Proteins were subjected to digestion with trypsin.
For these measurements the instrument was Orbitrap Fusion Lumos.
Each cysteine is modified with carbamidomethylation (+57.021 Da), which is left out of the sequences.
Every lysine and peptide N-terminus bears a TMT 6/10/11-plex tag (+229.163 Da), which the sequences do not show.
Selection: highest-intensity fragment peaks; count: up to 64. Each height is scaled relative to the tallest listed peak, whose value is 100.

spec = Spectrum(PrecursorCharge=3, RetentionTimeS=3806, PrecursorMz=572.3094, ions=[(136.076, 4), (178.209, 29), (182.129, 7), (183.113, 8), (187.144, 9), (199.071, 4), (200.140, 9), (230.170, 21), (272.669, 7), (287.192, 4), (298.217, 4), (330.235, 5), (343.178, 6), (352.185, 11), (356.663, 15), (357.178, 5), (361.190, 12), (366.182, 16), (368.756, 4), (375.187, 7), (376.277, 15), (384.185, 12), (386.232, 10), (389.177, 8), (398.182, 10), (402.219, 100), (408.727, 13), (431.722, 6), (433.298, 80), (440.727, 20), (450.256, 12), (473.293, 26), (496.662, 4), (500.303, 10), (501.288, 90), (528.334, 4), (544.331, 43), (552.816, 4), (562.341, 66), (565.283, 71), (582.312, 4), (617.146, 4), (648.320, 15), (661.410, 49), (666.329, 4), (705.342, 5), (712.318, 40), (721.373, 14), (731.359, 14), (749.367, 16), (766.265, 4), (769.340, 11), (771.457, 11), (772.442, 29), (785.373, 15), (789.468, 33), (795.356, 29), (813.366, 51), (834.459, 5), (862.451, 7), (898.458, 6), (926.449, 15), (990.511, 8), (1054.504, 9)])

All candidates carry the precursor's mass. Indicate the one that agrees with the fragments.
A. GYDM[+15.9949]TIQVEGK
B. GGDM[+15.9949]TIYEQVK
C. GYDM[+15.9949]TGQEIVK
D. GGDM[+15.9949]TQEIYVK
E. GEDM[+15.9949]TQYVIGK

The answer is A. Matched b and y ions: 12 for A, 2 for B, 6 for C, 2 for D and 3 for E.

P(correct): 0.99
Assignments: immonium Y at 136.076; whole tag at 230.170; y3-H2O++ at 272.669; b1 at 287.192; QVE internal at 357.178; y1 at 376.277; y5-H2O++ at 386.232; y2 at 433.298; b2 at 450.256; y3-H2O at 544.331; y3 at 562.341; b3 at 565.283; b4-CH4SO at 648.320; y4 at 661.410; b4 at 712.318; b5-CH4SO at 749.367; y5-H2O at 771.457; y5-NH3 at 772.442; a5 at 785.373; y5 at 789.468; b5-H2O at 795.356; b5 at 813.366; b6-CH4SO at 862.451; a6 at 898.458; b6 at 926.449; b7-CH4SO at 990.511; b7 at 1054.504